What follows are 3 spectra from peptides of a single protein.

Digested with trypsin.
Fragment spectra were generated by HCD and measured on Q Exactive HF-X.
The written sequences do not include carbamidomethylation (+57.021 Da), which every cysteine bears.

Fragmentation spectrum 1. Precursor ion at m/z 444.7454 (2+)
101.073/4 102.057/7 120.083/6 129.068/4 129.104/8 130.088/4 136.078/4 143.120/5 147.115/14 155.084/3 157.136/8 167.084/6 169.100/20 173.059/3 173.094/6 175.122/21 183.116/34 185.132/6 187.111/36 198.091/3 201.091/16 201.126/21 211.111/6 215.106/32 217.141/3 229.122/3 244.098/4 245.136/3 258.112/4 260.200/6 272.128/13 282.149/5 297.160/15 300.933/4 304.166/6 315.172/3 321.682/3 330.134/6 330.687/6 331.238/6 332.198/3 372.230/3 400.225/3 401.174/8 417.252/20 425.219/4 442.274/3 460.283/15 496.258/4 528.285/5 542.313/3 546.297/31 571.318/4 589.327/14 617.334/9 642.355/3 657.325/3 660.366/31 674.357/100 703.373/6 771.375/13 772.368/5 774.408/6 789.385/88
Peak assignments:
y1	147.115
y2	260.200
y3	331.238
y4	460.283
y5	589.327
y6	660.366
y6++	330.687
b2	229.122
y1-H2O	129.104
y1-NH3	130.088
y4-H2O	442.274
y5-H2O	571.318
y6-H2O	642.355
y6-H2O++	321.682
b2-H2O	211.111
b3-H2O	282.149
a1	102.057
a2	201.126
Peptide call: EVAEEAIK
How sure: 99%

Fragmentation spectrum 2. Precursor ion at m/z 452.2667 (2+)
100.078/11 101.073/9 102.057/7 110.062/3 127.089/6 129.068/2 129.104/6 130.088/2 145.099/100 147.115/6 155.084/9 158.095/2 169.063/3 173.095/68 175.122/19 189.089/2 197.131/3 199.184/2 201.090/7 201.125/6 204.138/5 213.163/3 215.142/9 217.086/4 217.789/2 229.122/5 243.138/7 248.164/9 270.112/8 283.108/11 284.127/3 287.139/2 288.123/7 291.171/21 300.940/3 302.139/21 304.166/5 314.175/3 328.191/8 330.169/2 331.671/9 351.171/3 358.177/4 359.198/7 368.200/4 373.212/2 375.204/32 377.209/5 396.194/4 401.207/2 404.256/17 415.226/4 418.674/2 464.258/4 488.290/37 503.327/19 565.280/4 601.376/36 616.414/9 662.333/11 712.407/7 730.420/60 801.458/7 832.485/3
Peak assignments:
y1	147.115
y2	204.138
y3	291.171
y4	404.256
y5	503.327
y6	616.414
y8	832.485
b2	173.095
b3	288.123
b4	401.207
y1-H2O	129.104
y1-NH3	130.088
b2-H2O	155.084
b3-H2O	270.112
a2	145.099
a4	373.212
internal-DIV	328.191
internal-TDI	330.169
Peptide call: ATDIVISGK
How sure: 99%

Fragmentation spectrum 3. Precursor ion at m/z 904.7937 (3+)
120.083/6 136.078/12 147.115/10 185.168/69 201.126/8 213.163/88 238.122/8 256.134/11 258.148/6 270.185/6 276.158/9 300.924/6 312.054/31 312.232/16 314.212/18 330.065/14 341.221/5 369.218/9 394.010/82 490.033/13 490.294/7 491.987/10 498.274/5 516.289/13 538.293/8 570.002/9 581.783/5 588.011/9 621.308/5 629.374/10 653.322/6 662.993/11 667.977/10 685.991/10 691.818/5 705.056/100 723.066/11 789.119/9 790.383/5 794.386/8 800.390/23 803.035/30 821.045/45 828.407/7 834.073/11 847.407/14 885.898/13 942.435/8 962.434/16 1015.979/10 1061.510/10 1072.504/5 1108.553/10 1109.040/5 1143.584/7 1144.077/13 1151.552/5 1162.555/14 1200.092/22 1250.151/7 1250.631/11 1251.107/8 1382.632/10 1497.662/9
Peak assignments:
y1	147.115
y2	276.158
y4	538.293
y5	653.322
y6	790.383
y7	847.407
y8	962.434
y9	1061.510
y10	1162.555
y10++	581.783
y12	1382.632
y12++	691.818
y13	1497.662
y15++	885.898
y16++	942.435
y17++	1015.979
y20++	1151.552
y21++	1200.092
y21+++	800.390
y22+++	834.073
b2	213.163
b3	314.212
y2-H2O	258.148
a2	185.168
internal-TPG-H2O	238.122
internal-TPG	256.134
internal-PGTL	369.218
internal-PGTLF	516.289
internal-PGTLFI	629.374
Imm-F	120.083
Imm-Y	136.078
Peptide call: LVTPGTLFICIDGYTVDGHDYVEK
How sure: 99%

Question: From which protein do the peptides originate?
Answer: UDP-N-acetylmuramoyl-L-alanyl-D-glutamate--2,6-diaminopimelate ligase (murE, A0A1D2LWG4, Brochothrix thermosphacta).

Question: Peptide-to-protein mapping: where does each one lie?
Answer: LVTPGTLFICIDGYTVDGHDYVEK (31-54), ATDIVISGK (269-277), EVAEEAIK (478-485).

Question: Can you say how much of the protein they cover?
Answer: Of 488 residues, they cover 41 (8%).